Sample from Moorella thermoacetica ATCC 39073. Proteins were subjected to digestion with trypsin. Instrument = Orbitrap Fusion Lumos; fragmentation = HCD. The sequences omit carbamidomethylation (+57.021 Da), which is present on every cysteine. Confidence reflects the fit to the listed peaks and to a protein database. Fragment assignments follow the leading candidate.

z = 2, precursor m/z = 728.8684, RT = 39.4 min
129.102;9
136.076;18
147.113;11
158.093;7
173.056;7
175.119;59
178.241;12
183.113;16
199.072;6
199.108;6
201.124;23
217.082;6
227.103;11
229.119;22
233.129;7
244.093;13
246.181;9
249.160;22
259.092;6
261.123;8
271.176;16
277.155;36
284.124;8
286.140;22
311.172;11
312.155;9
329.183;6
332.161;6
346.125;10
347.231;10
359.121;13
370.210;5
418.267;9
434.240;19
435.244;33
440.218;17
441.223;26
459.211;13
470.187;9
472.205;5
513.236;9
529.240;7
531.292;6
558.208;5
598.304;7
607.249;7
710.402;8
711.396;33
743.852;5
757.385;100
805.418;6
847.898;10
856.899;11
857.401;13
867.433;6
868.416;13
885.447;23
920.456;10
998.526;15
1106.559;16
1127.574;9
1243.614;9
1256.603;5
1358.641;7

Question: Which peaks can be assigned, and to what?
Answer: y1-NH3+ at 158.093; y1+ at 175.119; b2-H2O+ at 183.113; b2+ at 201.124; b3-H2O+ at 312.155; internal SEE at 346.125; b4+ at 459.211; y4+ at 531.292; y6+ at 757.385; y7-H2O+ at 867.433; y7-NH3+ at 868.416; y7+ at 885.447; y8+ at 998.526; y9+ at 1127.574; y10+ at 1256.603

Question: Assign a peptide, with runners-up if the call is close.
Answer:
1. LSEELQPEEVQR, confident
Looks chimeric with: LDGADPEGANHSVDQCVATVK (3+), giving y1+ at 147.113; b2+ at 229.119; y2+ at 246.181; b3+ at 286.140; y3+ at 347.231; y4+ at 418.267; b5+ at 472.205; y8+ at 920.456; y10+ at 1106.559; y11+ at 1243.614